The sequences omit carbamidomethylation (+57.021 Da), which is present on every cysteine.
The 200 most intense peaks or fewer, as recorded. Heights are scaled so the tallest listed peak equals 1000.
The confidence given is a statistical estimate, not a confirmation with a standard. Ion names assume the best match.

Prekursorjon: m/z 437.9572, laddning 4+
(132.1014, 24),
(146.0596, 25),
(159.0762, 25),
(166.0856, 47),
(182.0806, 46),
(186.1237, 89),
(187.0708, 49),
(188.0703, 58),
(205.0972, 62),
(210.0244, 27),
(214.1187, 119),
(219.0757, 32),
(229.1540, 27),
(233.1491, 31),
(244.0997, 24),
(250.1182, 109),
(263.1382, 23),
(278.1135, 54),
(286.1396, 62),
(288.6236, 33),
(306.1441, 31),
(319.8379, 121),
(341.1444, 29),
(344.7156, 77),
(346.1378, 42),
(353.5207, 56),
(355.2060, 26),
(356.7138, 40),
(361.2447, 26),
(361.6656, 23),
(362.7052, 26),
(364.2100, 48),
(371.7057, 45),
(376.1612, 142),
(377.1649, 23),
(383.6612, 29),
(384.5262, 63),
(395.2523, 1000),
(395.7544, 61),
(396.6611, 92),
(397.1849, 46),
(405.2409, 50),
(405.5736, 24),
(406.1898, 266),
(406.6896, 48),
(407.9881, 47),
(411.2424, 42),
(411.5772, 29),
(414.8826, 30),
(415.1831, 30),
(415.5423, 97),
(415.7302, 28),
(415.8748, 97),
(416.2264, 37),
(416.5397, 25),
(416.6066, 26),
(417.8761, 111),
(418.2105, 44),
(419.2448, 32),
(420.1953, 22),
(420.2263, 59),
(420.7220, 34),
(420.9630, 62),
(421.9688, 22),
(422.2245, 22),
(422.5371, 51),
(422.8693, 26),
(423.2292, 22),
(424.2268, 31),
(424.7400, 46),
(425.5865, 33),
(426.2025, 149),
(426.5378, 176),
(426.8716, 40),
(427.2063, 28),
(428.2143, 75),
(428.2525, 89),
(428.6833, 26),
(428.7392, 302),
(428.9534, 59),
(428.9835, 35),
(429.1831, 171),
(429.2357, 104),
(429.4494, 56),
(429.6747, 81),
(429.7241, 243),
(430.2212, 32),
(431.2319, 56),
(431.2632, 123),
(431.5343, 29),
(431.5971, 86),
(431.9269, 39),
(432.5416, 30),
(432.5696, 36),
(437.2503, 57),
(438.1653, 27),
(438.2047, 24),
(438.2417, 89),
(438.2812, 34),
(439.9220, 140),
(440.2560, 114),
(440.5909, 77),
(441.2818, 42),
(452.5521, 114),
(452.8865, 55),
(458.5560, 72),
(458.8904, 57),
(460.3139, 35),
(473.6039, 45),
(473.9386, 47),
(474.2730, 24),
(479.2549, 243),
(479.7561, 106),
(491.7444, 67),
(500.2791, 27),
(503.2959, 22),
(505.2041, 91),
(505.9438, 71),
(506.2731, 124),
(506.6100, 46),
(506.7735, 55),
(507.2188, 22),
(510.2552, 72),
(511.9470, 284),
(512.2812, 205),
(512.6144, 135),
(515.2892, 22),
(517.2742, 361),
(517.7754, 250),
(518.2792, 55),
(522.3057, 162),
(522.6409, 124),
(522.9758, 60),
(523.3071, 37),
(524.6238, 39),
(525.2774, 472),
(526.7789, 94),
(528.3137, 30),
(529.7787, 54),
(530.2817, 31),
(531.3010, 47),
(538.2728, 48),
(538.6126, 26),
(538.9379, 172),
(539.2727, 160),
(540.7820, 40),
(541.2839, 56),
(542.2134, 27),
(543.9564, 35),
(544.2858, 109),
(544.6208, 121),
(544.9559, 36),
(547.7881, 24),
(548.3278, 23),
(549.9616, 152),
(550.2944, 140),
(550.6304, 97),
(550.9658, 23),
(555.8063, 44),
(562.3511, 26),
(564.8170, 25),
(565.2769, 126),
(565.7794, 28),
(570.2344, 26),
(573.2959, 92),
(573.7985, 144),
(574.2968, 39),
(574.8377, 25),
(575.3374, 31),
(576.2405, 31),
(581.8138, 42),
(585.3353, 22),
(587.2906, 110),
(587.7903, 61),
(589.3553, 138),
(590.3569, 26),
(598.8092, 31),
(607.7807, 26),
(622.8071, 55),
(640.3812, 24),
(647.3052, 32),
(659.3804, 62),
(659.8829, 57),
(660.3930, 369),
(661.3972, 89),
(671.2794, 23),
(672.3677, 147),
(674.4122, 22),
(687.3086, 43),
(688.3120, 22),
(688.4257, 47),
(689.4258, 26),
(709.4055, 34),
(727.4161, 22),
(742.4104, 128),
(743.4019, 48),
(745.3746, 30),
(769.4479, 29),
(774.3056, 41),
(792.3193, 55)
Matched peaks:
y1	182.08
y4-H2O^2	244.10
y5^2	288.62
b9^3	319.84
y6^2	346.14
b10^3	353.52
y3	376.16
y3 isotope	377.16
y7^2	396.66
b12^3	415.54
b12^3 isotope	415.87
b8^2	429.72
b13^3	458.56
b13^3 isotope	458.89
b9^2	479.25
b9^2 isotope	479.76
y4	505.20
b10^2	529.78
b10^2 isotope	530.28
y5	576.24
b11^2	587.29
b11^2 isotope	587.79
b12^2	622.81
y7-H2O	774.31
y7	792.32
What it could be: {"KKDSGDNLVTDAEGHY": 0.90}
Modifications: none
Theoretical neutral mass: 1747.8013 Da
Bonds covered: 7 of 15
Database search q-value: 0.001
Source protein: TFIIS N-terminal domain-containing protein (CHLRE_10g441000v5, A0A2K3DAI6)
Location: 262-277
Taxon: Chlamydomonas reinhardtii
Neutral mass: 1747.800 Da

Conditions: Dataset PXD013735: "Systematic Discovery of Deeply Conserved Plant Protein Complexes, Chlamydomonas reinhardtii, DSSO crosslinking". The origin of the sample is Chlamydomonas reinhardtii. Co-fractionation and crosslinking mass spectrometry to discover conserved protein complexes in Chlamydomonas reinhardtii. A native cell extract was separated by size exclusion chromatography. Each fraction was crosslinked with DSSO and digested with trypsin or chymotrypsin, and each digest was run twice. Native lysate fractionated on BioSep SEC-s-4000; fractions crosslinked with 0.5 mM DSSO for 1 h, ultrafiltered, reduced/alkylated, digested with trypsin or chymotrypsin, C18 desalted; Orbitrap Fusion Lumos, 135 min data-dependent MS2 (CID) and MS3 (HCD) crosslink method. Sample conditions: run type: fraction series; strain: UTEX 90; material: whole-cell native extract; treatment: DSSO crosslinking (0.5 mM, 1 hour); extract: size exclusion chromatography fraction of native extract; fraction: SEC fraction 14. Protein digestion was performed with chymotrypsin. Instrument and fragmentation method: Orbitrap Fusion Lumos, CID.